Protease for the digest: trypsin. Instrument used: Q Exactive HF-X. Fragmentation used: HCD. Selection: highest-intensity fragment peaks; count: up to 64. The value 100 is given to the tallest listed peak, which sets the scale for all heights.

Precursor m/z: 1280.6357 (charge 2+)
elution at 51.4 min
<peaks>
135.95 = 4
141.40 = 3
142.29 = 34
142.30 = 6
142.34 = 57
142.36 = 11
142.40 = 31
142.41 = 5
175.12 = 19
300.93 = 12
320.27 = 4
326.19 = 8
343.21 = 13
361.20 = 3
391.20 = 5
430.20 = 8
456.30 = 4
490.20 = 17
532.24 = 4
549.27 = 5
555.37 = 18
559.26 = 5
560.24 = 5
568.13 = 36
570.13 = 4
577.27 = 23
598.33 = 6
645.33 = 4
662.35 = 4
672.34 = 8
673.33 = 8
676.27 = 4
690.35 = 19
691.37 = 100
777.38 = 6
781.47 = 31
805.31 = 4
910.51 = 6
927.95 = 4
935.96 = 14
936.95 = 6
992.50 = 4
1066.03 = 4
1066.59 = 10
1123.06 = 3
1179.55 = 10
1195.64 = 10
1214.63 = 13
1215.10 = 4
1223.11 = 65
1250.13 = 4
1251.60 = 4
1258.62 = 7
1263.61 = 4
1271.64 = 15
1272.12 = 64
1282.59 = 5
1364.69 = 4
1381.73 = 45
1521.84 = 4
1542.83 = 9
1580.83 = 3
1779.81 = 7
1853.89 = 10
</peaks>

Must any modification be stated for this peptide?
No modifications to list.

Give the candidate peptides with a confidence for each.
DTVNFIPNYDGEEREPEVLPAR
ID confidence: 0.99

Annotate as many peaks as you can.
175.12 = y(1) | 326.19 = y(3)-17 | 343.21 = y(3) | 430.20 = b(4) | 456.30 = y(4) | 490.20 = int(PNYD) | 549.27 = a(5) | 555.37 = y(5) | 559.26 = b(5)-18 | 560.24 = b(5)-17 | 577.27 = b(5) | 672.34 = b(6)-18 | 673.33 = b(6)-17 | 676.27 = int(PNYDGE) | 690.35 = b(6) | 691.37 = y(12)^2+ | 781.47 = y(7) | 910.51 = y(8) | 935.96 = y(16)^2+ | 992.50 = y(17)^2+ | 1066.03 = y(18)^2+ | 1123.06 = y(19)^2+ | 1179.55 = b(10) | 1195.64 = y(10) | 1223.11 = y(21)^2+ | 1271.64 = prec-18^2+ | 1272.12 = prec-17^2+ | 1364.69 = y(12)-17 | 1381.73 = y(12) | 1779.81 = b(15) | 1853.89 = y(16)-17

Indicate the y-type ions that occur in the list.
y1, y3, y4, y5, y7, y8, y10, y12, y16, y17, y18, y19 and y21.

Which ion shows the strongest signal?
The signal at m/z 691.37 is annotated y(12)^2+: the last 12 residues (GEEREPEVLPAR), charge 2+.

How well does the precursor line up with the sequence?
The computed m/z is 1280.6193; the error is therefore +12.8 ppm.

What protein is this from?
DNA gyrase subunit A (gyrA, A0AB35FYR5, Leuconostoc gelidum), residues 142 to 163 (shared; other genes: 1).